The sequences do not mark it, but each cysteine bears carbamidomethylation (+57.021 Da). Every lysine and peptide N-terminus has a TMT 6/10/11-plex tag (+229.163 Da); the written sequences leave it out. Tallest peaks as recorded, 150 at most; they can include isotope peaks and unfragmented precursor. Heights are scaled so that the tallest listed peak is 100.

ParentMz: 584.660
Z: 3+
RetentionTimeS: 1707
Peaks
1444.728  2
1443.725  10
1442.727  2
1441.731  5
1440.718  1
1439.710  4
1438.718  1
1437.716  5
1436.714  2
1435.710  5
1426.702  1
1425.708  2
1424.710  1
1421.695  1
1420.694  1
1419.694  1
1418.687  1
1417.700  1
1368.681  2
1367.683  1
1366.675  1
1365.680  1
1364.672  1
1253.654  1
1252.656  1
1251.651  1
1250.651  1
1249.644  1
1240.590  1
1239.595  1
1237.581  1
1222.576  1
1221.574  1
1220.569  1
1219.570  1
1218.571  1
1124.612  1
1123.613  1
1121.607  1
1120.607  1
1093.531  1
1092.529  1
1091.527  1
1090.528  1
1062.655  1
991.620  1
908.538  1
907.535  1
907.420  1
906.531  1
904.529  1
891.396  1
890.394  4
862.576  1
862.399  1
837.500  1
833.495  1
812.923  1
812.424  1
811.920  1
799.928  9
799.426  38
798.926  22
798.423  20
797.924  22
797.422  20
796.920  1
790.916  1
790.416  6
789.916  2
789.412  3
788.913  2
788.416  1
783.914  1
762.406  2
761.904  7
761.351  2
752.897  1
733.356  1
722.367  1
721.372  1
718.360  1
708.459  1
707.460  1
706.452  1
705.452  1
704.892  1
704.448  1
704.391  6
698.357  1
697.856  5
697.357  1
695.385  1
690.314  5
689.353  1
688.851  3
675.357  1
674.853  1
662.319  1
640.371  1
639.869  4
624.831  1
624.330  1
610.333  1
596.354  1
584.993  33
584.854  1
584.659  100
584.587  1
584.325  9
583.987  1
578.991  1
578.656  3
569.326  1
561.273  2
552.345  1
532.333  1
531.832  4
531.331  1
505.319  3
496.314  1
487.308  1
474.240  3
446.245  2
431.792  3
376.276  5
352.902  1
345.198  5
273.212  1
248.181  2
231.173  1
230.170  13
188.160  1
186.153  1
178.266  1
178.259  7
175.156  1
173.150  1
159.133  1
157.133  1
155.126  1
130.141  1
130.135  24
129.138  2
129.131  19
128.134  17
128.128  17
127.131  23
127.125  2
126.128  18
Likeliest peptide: DESEAEKEK
Estimated confidence: confident
Competing matches: nothing close
Modifications: only the fixed ones
Theoretical neutral mass: 1750.9557 Da
Explained intensity: 55%
Observed mass: 1750.958 Da
Order not fixed by the main ion series: none
Assignments:
584.659,prec+++
584.993,prec+++ M+1
130.135,tag reporter
127.131,tag reporter
129.131,tag reporter
126.128,tag reporter
128.128,tag reporter
128.134,tag reporter
230.170,tag ion
704.391,y8++
376.276,y1
345.198,b1
690.314,b4
890.394,b6
639.869,y7++
531.832,y5++
431.792,y3++
688.851,b8++
578.656,prec-H2O+++
505.319,y2
474.240,b2
761.351,b5
127.125,tag reporter
446.245,a2
129.138,tag reporter
561.273,b3
704.892,y8++ M+1
695.385,y8-H2O++
130.141,tag reporter
624.330,b7++
662.319,a4
578.991,prec-H2O+++ M+1
496.314,y4++
640.371,y7++ M+1
862.399,a6
487.308,y2-H2O
1062.655,y5
596.354,y6++
862.576,y3
532.333,y5++ M+1
689.353,b8++ M+1
991.620,y4
891.396,b6 M+1
231.173,tag ion M+1
624.831,b7++ M+1
733.356,a5

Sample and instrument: Organism(s): Cricetulus griseus. Experimental condition: tmt channels: CHO-K1-IgG cells, CHL-YN-IgG cells, lung tissue (triplicates); fraction: 23. The digesting enzyme was trypsin. MS/MS on Orbitrap Fusion Lumos, fragmentation by HCD.